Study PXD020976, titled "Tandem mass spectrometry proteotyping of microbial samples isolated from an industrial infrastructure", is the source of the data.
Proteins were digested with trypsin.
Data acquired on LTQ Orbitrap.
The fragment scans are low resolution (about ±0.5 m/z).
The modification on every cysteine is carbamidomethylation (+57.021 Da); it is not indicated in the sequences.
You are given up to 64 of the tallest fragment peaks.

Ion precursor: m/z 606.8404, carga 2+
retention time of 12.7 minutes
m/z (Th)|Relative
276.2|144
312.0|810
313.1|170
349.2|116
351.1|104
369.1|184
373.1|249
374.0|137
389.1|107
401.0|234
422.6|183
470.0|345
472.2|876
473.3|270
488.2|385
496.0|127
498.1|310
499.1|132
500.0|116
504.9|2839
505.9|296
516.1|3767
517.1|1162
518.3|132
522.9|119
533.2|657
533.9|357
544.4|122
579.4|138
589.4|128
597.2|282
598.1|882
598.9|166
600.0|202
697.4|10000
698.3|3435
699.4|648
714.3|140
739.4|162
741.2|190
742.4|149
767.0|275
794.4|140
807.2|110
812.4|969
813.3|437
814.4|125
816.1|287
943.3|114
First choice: FGPVDPKPLSR
Posterior probability: 99%
Modified residues: none
Chemical formula: C56H89N15O15
Theoretical neutral mass: 1211.6663 Da
Mass error: -0.0 ppm
Protein match: Acetyltransferase component of pyruvate dehydrogenase complex (aceF, A0A7X2HMK5)
Location: 332-342
Ions assigned: a4 373.1 | y4 472.2 | y4+i 473.3 | a5 488.2 | b5-H2O 498.1 | b5-H2O+i 499.1 | y9²⁺ 504.9 | b5 516.1 | b5+i 517.1 | y10²⁺ 533.2 | y6 697.4 | y6+i 698.3 | y7 812.4 | y7+i 813.3